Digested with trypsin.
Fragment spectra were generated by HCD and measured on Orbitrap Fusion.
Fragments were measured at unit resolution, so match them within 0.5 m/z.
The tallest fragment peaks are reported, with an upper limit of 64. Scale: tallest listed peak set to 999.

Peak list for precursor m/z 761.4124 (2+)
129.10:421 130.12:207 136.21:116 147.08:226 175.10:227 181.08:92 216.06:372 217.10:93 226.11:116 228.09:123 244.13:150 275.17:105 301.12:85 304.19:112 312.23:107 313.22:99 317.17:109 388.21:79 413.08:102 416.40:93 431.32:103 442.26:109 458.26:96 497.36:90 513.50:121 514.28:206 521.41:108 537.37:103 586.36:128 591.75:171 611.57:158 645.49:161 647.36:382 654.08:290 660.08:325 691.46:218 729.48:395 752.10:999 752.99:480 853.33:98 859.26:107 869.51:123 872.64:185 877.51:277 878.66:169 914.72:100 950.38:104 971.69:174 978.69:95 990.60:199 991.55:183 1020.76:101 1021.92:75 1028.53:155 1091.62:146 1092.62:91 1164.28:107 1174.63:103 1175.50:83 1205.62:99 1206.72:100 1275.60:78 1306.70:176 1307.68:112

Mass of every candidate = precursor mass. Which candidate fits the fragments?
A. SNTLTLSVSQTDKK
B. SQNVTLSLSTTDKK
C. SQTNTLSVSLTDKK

SQTNTLSVSLTDKK, choice C. Matched b and y ions stand at 3 for A, 5 for B and 13 for C.

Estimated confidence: confident
Peak assignments: {"y1-H2O": 129.10, "y1": 147.08, "b2": 216.06, "y2": 275.17, "b3": 317.17, "b4": 431.32, "b5-H2O": 514.28, "y5-H2O": 586.36, "y12^2+": 654.08, "y6": 691.46, "precursor-H2O^2+": 752.10, "y8": 877.51, "y8 M+1": 878.66, "y9": 990.60, "y10": 1091.62, "y10 M+1": 1092.62, "y11": 1205.62, "y12": 1306.70, "y12 M+1": 1307.68}